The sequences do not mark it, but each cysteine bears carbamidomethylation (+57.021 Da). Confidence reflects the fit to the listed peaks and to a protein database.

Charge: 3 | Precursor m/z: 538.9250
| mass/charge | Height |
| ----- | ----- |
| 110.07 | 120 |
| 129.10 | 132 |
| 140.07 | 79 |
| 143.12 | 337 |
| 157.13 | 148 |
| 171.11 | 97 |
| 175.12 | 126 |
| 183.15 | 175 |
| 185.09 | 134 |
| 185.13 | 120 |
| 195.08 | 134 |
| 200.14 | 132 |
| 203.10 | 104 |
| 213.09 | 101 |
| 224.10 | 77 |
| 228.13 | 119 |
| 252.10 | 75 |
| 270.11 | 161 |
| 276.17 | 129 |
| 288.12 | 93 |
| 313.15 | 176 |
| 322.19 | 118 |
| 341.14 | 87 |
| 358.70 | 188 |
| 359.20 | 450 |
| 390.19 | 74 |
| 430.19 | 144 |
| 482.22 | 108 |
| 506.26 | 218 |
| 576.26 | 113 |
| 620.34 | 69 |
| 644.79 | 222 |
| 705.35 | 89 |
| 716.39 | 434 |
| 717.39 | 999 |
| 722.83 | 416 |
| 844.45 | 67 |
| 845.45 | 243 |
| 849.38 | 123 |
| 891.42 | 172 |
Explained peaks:
175.12 → y1
322.19 → y2
390.19 → y6²⁺
576.26 → y9²⁺
644.79 → y10²⁺
722.83 → y12²⁺
482.22 → y12³⁺
171.11 → b2
228.13 → b3
143.12 → a2
200.14 → a3
110.07 → H immonium
Best candidate: AVGVHNEEGRDEFR
Confidence: confident, 99%
Modified residues: none
Calculated monoisotopic mass: 1613.7546 Da
Mass error: -0.9 ppm
Share of listed intensity explained: 28%
Bonds covered: 7 of 13
Measured neutral mass: 1613.753 Da
Peptide ends: one end was not made by the enzyme
Stretches of unproven order: A1-V2, N6-E8, G9-E12

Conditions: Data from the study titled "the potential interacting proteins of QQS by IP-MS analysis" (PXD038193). The analysed material came from Arabidopsis thaliana. Anthers at flower stages 12-15 were collected; proteins were immunoprecipitated via the FLAG or GFP tag and analysed by LC-MS/MS on an LTQ instrument. The sample: material: anthers; time: flower stage 12-15; genotype: QQS overexpression (35S:QQS-Flag); extract: anti-FLAG immunoprecipitation. Proteins were cut into peptides with trypsin. Mass spectrometer: LTQ. Fragmentation method: HCD.